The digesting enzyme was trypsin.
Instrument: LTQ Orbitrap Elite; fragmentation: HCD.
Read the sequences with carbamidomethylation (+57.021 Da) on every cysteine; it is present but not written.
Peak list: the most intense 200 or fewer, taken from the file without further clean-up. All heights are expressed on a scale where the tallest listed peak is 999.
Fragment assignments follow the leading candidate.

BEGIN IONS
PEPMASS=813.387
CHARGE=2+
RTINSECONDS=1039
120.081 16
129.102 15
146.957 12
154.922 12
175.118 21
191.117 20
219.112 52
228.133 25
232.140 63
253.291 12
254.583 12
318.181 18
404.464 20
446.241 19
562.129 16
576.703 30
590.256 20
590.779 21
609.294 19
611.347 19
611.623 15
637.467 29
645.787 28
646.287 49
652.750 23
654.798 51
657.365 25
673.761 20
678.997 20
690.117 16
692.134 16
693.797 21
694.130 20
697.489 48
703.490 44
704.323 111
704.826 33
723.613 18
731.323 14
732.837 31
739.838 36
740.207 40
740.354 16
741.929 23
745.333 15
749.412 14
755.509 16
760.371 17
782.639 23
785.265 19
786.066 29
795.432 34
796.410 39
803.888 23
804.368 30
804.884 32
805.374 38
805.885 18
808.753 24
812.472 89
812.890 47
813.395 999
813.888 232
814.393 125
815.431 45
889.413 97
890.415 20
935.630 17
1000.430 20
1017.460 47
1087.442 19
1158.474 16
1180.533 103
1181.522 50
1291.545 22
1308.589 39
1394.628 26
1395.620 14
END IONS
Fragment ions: 175.118 [y1 +R], 232.140 [y2 +G], 590.256 [y5 +END], 889.413 [y8 +GKN], 1017.460 [y9 +Q], 1180.533 [y10 +Y], 1308.589 [y11 +Q], 654.798 [y11 2+], 704.323 [y12 2+ +V], 219.112 [b2 +FA], 318.181 [b3 +V], 446.241 [b4 +Q], 609.294 [b5 +Y], 1394.628 [b12], 1000.430 [y9-NH3], 645.787 [y11-H2O 2+], 646.287 [y11-NH3 2+], 191.117 [a2], 228.133 [int(VQ)], 120.081 [imm(F)], 704.826 [y12 2+ 13C], 890.415 [y8 13C], 1395.620 [b12 13C]
Matches: {"FAVQYQGKNENDGR": "99%"}
Calculated mass: 1624.7594 Da
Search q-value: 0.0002
Precursor neutral mass: 1624.759 Da